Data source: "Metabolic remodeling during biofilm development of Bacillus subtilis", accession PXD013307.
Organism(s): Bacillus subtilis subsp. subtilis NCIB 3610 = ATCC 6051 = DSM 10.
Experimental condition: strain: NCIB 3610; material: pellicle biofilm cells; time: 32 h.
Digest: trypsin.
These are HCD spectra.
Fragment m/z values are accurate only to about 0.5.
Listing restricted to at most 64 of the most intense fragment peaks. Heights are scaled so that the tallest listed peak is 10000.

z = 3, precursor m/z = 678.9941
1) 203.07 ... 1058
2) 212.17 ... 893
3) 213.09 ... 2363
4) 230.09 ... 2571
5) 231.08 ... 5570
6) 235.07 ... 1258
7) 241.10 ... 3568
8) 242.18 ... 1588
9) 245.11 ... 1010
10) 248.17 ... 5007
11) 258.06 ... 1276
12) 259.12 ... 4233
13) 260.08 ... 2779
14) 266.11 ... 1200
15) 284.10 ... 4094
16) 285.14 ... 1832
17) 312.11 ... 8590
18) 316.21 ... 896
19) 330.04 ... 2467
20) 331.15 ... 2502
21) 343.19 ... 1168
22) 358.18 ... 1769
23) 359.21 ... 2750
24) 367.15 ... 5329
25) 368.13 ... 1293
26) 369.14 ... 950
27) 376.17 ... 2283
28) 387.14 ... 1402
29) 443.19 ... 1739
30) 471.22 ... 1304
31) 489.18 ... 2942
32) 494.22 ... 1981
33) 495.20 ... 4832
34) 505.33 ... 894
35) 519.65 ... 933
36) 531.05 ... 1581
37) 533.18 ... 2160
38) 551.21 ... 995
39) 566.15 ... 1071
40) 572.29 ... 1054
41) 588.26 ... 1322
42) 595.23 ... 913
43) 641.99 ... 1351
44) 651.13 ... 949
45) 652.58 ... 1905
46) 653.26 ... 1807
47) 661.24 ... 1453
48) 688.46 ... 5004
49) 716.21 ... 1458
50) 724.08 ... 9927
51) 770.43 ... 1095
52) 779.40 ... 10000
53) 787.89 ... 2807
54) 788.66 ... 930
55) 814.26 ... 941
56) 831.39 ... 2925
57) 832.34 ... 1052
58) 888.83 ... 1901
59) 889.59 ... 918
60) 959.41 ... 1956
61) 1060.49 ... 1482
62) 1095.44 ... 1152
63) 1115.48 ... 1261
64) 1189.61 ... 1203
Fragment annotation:
230.09 y2-H2O
231.08 a2
241.10 b2-H2O
245.11 y4++
248.17 y2
259.12 b2
312.11 b3-H2O
330.04 b3
358.18 y3-H2O
359.21 y3-NH3 or y6++
376.17 y3
443.19 b4-H2O
489.18 y4
531.05 y9++
588.26 y5
595.23 y10++
653.26 y11++
688.46 y12++
716.21 y6
724.08 y13++
787.89 y14++
831.39 y7
832.34 y7 isotope
888.83 y16++
959.41 y8
1060.49 y9
1189.61 y10
Peptide candidates: {"EEAMQAADETKDQVLQTK": "firm"}
Mods: none
Elemental formula: C83H139N23O34S
Error: +1.4 ppm
Protein's organism: Bacillus subtilis
Neutral mass: 2033.960 Da
Order not fixed by the main ion series: T17-K18